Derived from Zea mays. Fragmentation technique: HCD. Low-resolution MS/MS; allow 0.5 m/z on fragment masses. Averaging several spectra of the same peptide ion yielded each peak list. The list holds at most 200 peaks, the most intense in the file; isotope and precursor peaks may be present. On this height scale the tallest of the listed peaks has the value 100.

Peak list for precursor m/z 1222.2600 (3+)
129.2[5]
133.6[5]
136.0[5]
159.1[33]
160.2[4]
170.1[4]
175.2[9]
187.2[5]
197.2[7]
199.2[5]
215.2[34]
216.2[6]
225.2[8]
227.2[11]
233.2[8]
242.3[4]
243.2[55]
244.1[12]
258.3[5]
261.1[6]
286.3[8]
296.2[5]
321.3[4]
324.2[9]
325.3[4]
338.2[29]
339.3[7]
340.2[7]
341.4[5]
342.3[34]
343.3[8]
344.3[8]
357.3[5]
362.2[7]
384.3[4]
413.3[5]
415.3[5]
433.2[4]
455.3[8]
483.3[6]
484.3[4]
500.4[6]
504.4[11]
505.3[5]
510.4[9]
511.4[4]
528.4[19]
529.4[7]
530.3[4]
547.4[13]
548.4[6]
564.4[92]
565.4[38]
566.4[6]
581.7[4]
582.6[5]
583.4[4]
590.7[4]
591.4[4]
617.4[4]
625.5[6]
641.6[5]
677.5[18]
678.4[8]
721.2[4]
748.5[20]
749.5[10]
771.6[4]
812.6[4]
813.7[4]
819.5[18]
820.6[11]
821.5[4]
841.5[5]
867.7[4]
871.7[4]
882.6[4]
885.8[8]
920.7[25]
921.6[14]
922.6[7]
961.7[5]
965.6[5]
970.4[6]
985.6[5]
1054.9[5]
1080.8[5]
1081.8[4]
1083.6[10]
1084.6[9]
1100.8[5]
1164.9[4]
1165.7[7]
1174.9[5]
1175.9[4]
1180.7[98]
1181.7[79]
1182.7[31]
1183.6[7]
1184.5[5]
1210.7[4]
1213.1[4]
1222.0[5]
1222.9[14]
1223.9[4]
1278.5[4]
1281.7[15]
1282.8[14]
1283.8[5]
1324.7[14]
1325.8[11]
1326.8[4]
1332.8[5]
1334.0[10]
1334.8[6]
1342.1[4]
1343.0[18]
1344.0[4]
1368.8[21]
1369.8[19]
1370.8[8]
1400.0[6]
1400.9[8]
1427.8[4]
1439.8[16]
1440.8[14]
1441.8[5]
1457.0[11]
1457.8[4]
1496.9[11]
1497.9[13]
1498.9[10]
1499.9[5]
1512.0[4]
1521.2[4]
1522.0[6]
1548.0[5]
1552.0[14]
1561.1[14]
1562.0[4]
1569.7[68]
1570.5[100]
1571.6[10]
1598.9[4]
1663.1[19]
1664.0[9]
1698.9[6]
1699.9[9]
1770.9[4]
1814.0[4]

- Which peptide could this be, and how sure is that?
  {"ELVWPELDQLLRDEDDTTGASTPYTAAIPEYR": "secure"}

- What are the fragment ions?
  immonium W at 159.1; y_1 at 175.2; a_2 at 215.2; b_2-H2O at 225.2; b_2 at 243.2; b_3-H2O at 324.2; y_2 at 338.2; b_3 at 342.3; b_4-H2O at 510.4; b_4 at 528.4; b_4 isotope at 529.4; y_4-NH3 at 547.4; y_4-NH3 isotope at 548.4; y_4 at 564.4; y_4 isotope at 565.4; b_5 at 625.5; y_5 at 677.5; y_5 isotope at 678.4; y_6 at 748.5; y_6 isotope at 749.5; y_7 at 819.5; y_7 isotope at 820.6; y_8 at 920.7; y_8 isotope at 921.6; y_9 at 1083.6; y_9 isotope at 1084.6; y_10 at 1180.7; y_10 isotope at 1181.7; y_11 at 1281.7; y_11 isotope at 1282.8; y_12 at 1368.8; y_12 isotope at 1369.8; y_13 at 1439.8; y_13 isotope at 1440.8; y_14 at 1496.9; y_14 isotope at 1497.9; y_28²⁺ at 1569.7; y_16 at 1698.9; y_17 at 1814.0